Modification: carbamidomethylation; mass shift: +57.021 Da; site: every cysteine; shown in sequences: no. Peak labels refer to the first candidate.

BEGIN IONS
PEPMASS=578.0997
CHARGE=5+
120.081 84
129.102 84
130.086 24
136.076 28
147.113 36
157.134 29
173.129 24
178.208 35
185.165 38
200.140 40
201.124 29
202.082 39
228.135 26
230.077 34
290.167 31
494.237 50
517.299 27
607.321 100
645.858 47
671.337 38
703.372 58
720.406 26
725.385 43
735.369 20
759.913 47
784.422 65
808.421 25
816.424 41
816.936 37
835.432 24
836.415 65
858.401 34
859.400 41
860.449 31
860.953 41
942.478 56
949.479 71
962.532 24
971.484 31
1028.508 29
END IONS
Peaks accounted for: no assignments
Proposed peptide: unknown
Measured neutral mass: 2885.462 Da

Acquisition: The sample under study is from Borreliella burgdorferi. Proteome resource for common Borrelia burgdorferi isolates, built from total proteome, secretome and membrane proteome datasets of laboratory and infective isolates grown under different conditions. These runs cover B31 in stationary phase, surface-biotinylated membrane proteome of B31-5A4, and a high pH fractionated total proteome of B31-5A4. Conditions of this sample: run type: fraction series; strain: B31-5A4; extract: total proteome, high pH reversed-phase fractionation; fraction: fraction 9.